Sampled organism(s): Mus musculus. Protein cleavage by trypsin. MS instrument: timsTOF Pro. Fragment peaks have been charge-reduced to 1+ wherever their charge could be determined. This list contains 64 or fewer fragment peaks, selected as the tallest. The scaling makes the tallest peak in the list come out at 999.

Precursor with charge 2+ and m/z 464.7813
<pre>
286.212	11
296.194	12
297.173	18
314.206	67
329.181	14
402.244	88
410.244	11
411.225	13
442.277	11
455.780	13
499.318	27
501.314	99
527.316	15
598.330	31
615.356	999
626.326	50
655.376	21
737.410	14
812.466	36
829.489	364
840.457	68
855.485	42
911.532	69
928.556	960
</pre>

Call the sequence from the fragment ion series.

Since the precursor at m/z 464.7813 has charge 2+, its neutral mass is 927.548 Da.

The y series is read from the C-terminus and starts from water plus a proton (19.018):
y(n) 402.244: +383.226 = an open gap
y(n) 501.314: +99.070 = V
y(n) 615.356: +114.042 = N
y(n) 829.489: +214.133 = possibly L/I + T (order not shown)
Mass difference, last y ion to MH+: 99.07 = V

The b-ion series, read from the N-terminus, with a start of 1.007 (one proton):
b(n) 314.206: +313.199 = an open gap
b(n) 527.316: +213.110 = possibly G + R, or N + V (order not shown)
b(n) 655.376: +128.060 = Q
Subtracting water and the last b ion from MH+: 255.17 = possibly R + V (order not shown)

So far the sequence reads V{214.133}NVQ{255.17}, with masses in place of the unread parts.

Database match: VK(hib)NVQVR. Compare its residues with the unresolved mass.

- K(hib): calculated 214.132, observed 214.133
- VR: calculated 255.170, observed 255.17
Whole peptide: calculated 927.550 Da, measured 927.548.

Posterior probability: 90%
Ions assigned:
286.21  a2+
296.19  b2-H2O+
314.21  b2+
329.18  internal K(hib)N
402.24  y3+
410.24  b3-H2O+
411.23  b3-NH3+
455.78  precursor-H2O++
501.31  y4+
527.32  b4+
598.33  y5-NH3+
615.36  y5+
655.38  b5+
737.41  b6-NH3+
812.47  y6-NH3+
829.49  y6+
928.56  precursor+